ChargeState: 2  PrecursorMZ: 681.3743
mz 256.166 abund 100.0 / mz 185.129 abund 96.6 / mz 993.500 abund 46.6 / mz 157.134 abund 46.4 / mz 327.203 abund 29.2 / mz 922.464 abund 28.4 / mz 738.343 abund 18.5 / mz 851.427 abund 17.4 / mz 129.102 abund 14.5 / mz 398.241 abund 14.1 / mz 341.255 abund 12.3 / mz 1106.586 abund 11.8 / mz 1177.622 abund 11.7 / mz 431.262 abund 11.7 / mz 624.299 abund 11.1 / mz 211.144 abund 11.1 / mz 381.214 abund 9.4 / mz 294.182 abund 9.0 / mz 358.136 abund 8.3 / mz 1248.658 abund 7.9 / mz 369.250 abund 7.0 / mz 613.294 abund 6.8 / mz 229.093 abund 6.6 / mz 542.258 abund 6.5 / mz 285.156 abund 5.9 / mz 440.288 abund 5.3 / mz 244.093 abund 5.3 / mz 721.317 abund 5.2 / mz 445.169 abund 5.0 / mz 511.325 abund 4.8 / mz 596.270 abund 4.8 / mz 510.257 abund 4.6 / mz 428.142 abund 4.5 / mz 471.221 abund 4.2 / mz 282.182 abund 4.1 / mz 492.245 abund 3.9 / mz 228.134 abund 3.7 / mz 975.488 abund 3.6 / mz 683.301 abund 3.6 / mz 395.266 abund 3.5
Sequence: IAAIAALNNESKF
Match probability: 99%
Modified residues: none | Molecular formula: C61H100N16O19 | Theoretical neutral mass: 1360.7351 Da | Precursor error: -0.7 ppm | Intensity explained: 85% | Cleavages seen: 11 of 12 | From protein: Probable citrate synthase, mitochondrial (cts-1, P34575) | Protein positions: 171-183 | Stretches of unproven order: K12-F13
Explained peaks:
157.134: a2
185.129: b2
228.134: LN internal
229.093: NN internal
244.093: NE internal
256.166: b3
294.182: y2
327.203: AAIA internal
341.255: a4
358.136: NNE internal
369.250: b4
381.214: y3
440.288: b5
445.169: NNES internal
471.221: LNNE internal
492.245: y4-18
510.257: y4
511.325: b6
624.299: y5
721.317: y6-17
738.343: y6
851.427: y7
922.464: y8
975.488: y9-18
993.500: y9
1106.586: y10
1177.622: y11
1248.658: y12

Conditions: The material is from Caenorhabditis elegans. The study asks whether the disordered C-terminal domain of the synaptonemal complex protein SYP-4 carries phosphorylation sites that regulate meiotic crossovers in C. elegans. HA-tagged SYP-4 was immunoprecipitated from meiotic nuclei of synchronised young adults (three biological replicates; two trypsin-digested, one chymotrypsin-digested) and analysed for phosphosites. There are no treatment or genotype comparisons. Cleavage enzyme: chymotrypsin.